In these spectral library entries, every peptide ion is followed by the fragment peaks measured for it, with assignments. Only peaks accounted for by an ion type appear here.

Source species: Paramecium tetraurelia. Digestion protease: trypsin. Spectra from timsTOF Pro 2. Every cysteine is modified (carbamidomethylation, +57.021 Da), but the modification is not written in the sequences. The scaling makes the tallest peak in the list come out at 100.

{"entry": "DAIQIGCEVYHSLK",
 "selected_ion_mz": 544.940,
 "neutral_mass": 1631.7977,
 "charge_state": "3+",
 "mz": [129.102, 133.043, 136.075, 147.112, 159.076, 187.071, 300.152, 484.283, 647.349, 746.412, 875.456, 1092.502],
 "intensity": [47, 17, 36, 36, 100, 97, 33, 31, 38, 47, 44, 83],
 "label": ["y1-H2O", "imm C(cam)", "imm Y", "y1", "a2", "b2", "b3", "y4", "y5", "y6", "y7", "y9"]}
Confidence: confident

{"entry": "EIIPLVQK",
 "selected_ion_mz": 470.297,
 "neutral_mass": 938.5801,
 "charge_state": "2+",
 "mz": [72.082, 84.045, 84.082, 86.097, 101.072, 102.055, 129.103, 130.086, 147.113, 183.150, 211.144, 215.139, 225.124, 243.134, 257.161, 258.145, 275.171, 310.213, 324.229, 374.240, 438.268, 487.325, 584.377, 697.458],
 "intensity": [3, 6, 8, 79, 3, 3, 4, 4, 6, 8, 10, 48, 8, 21, 2, 12, 11, 8, 2, 16, 5, 4, 100, 15],
 "label": ["imm V", "imm E-H2O", "imm K-NH3", "imm L/I", "imm Q", "a1", "y1-H2O", "y1-NH3", "y1", "int. IP-CO", "int. IP", "a2", "b2-H2O", "b2", "y2-H2O", "y2-NH3", "y2", "int. PLV", "int. IIP", "y3", "int. PLVQ", "y4", "y5", "y6"]}
Confidence: confident